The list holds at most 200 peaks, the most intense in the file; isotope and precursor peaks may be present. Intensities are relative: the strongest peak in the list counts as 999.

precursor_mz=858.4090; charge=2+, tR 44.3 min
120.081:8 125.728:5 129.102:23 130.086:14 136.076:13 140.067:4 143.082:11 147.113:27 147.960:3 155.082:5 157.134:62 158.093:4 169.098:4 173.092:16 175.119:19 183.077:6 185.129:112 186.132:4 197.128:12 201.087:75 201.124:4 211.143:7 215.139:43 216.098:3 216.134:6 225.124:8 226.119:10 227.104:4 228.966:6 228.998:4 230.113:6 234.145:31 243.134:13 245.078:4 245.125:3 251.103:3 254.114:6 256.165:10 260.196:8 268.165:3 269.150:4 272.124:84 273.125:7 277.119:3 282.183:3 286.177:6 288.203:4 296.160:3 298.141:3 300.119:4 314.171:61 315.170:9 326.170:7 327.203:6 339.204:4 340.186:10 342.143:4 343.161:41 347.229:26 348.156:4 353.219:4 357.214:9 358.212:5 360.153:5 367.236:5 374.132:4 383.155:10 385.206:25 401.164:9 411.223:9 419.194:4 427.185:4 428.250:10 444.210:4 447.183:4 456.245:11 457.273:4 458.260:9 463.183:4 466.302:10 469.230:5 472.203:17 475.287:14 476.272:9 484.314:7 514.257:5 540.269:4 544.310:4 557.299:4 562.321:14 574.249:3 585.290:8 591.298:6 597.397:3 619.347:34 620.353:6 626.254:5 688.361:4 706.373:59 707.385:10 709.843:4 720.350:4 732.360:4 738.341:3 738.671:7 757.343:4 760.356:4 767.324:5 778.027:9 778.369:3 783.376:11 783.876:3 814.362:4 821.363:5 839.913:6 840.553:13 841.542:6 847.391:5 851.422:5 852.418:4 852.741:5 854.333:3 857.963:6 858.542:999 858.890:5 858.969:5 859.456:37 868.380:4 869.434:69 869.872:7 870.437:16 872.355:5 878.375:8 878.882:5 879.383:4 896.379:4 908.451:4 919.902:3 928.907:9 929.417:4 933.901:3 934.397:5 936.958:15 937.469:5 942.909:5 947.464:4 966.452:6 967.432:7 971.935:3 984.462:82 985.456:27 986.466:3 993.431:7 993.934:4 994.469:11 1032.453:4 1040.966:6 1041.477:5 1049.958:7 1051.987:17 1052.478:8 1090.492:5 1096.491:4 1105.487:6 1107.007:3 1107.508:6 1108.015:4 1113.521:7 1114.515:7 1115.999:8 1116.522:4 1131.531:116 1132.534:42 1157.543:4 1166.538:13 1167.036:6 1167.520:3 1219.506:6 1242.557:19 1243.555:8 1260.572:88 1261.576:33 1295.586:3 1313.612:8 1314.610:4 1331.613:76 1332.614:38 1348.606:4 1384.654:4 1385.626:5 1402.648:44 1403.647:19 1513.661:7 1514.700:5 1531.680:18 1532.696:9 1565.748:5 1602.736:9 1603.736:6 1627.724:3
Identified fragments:
  147.113 y1 +K
  260.196 y2 +L
  347.229 y3 +S
  475.287 y4 +Q
  562.321 y5 +S
  619.347 y6 +G
  706.373 y7 +S
  869.434 y8 +Y
  984.462 y9 +D
  1131.531 y10 +F
  1260.572 y11 +E
  1331.613 y12 +A
  1402.648 y13 +A
  1531.680 y14 +E
  1602.736 y15 +A
  185.129 b2 +IA
  314.171 b3 +E
  385.206 b4 +A
  456.245 b5 +A
  585.290 b6 +E
  732.360 b7 +F
  847.391 b8 +D
  129.102 y1-H2O
  130.086 y1-NH3
  457.273 y4-H2O
  458.260 y4-NH3
  544.310 y5-H2O
  688.361 y7-H2O
  851.422 y8-H2O
  966.452 y9-H2O
  967.432 y9-NH3
  1113.521 y10-H2O
  1114.515 y10-NH3
  1242.557 y11-H2O
  1313.612 y12-H2O
  1385.626 y13-NH3
  757.343 y14-H2O^2
  296.160 b3-H2O
  157.134 a2
  286.177 a3
  357.214 a4
  428.250 a5
  143.082 int AA
  173.092 int AE-CO
  183.077 int AE-H2O
  201.087 int AE
  201.124 int SL
  216.098 int SQ
  251.103 int YS
  254.114 int AEA-H2O
  272.124 int AEA
  277.119 int EF
  343.161 int AEAA
  348.156 int AEF
  360.153 int SGSQ
  401.164 int EAAE
  419.194 int AAEF
  463.183 int AEFD
  120.081 immonium F
  136.076 immonium Y
  186.132 b2 iso1
  273.125 int AEA iso1
  620.353 y6 iso1
  852.418 y8-H2O iso1
  870.437 y8 iso1
  1132.534 y10 iso1
  1243.555 y11-H2O iso1
  1261.576 y11 iso1
  1314.610 y12-H2O iso1
  1332.614 y12 iso1
  1403.647 y13 iso1
  1532.696 y14 iso1
  1603.736 y15 iso1
Assignment: IAEAAEFDYSGSQSLK - confident
Modified residues: none | Formula: C75H114N18O28 | Mass error: -0.9 ppm | Explained intensity: 47% | Measured neutral mass: 1714.803 Da | Residues the ladder does not order: none

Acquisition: Proteolytic enzyme: trypsin. Spectra were recorded on Orbitrap Exploris 480 using HCD fragmentation.